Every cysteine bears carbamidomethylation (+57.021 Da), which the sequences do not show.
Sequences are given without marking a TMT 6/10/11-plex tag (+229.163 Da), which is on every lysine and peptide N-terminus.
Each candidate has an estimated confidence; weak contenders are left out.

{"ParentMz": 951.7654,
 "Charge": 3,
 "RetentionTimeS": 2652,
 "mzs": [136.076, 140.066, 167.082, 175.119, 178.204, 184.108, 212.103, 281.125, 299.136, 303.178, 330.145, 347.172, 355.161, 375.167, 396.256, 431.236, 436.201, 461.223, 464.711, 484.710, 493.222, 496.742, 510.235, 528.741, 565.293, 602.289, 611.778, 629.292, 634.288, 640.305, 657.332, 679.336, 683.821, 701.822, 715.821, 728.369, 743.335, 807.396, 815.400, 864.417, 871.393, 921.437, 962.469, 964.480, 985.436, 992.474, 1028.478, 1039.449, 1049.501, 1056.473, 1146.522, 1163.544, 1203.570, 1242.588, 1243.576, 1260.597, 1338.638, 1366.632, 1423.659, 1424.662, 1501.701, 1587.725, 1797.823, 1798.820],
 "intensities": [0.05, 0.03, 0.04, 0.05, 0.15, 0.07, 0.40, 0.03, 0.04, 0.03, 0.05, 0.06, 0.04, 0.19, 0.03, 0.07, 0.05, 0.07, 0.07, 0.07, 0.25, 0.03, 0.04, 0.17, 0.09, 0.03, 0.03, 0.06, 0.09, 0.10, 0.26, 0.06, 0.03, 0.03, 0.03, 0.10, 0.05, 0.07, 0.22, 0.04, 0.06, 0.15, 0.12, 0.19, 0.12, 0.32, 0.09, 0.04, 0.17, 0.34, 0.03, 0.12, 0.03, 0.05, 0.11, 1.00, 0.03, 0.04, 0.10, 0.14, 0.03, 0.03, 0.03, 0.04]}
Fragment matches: 175.12 = y1; 303.18 = y2; 431.24 = y3; 657.33 = y5; 728.37 = y6; 815.40 = y7; 962.47 = y8; 1049.50 = y9; 1163.54 = y10; 1260.60 = y11; 1423.66 = y12; 1797.82 = y15; 629.29 = b3; 743.34 = b4; 871.39 = b5; 436.20 = b5^2+; 464.71 = b6^2+; 985.44 = b7; 493.22 = b7^2+; 1056.47 = b8; 528.74 = b8^2+; 634.29 = b10^2+; 715.82 = b11^2+; 640.31 = y5-NH3; 1146.52 = y10-NH3; 1242.59 = y11-H2O; 1243.58 = y11-NH3; 565.29 = b3-CH4SO; 679.34 = b4-CH4SO; 807.40 = b5-CH4SO; 864.42 = b6-CH4SO; 921.44 = b7-CH4SO; 484.71 = b7-NH3^2+; 992.47 = b8-CH4SO; 1039.45 = b8-NH3; 1203.57 = b10-CH4SO; 1366.63 = b11-CH4SO; 1028.48 = a8; 184.11 = int. PN-CO; 212.10 = int. PN; 281.13 = int. PNS-H2O; 299.14 = int. PNS; 355.16 = int. PEQ; 375.17 = int. PNY; 136.08 = Y immonium; 1424.66 = y12 iso1; 1798.82 = y15 iso1
Best hit: M(+15.99)HDNQGGAPNYYPNSFSAPEQQR
Certainty: good, 95%
Modified residues: oxidation on M1
Theoretical neutral mass: 2852.2775 Da
Precursor error: -1.1 ppm
Protein match: Catalase (Cat, P24270)
Protein positions: 394-416
Taxon: Mus musculus
Precursor neutral mass: 2852.274 Da
Cleavage: one end was not made by the enzyme

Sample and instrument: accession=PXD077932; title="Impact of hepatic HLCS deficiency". The origin of the sample is Mus musculus. Protein cleavage by trypsin. Note that the data were acquired on Orbitrap Fusion Lumos with HCD fragmentation.